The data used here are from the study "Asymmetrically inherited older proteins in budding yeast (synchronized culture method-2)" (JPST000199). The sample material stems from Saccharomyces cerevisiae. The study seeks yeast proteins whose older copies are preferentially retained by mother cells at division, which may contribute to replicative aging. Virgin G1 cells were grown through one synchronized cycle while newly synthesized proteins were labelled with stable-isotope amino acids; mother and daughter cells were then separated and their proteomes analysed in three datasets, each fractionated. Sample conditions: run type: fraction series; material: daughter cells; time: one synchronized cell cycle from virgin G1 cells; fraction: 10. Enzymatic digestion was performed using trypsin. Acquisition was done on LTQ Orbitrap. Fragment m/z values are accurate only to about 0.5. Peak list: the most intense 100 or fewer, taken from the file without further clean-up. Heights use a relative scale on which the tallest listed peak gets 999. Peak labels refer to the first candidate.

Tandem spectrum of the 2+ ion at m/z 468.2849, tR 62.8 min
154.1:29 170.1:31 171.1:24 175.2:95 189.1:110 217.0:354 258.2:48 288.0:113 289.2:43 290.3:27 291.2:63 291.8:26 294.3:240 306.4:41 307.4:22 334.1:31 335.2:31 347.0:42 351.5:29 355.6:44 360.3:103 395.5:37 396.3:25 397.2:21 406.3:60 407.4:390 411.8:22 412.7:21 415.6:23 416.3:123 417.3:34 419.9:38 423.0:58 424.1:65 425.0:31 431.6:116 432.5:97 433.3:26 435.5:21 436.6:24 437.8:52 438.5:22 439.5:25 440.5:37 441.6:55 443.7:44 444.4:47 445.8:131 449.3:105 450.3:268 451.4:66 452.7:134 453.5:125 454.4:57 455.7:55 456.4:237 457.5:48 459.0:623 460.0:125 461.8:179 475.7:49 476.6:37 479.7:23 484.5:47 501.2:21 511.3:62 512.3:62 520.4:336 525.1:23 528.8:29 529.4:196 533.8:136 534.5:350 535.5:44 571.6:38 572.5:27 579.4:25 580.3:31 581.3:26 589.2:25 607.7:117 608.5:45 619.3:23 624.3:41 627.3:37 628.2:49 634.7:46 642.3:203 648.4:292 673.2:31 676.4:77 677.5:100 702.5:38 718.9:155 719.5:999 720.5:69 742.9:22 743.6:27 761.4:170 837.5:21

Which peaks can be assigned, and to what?
719.5  y6
459.0  p-H2O²⁺
407.4  y3
217.0  b2
520.4  y4
648.4  y5
294.3  y2
642.3  b6
529.4  b5
416.3  b4
288.0  b3
189.1  a2
360.3  y6²⁺
720.5  y6 13C
511.3  b5-H2O
624.3  b6-H2O
417.3  b4 13C

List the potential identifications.
SEAQIILR[Label:13C(6)]
Posterior probability: 99%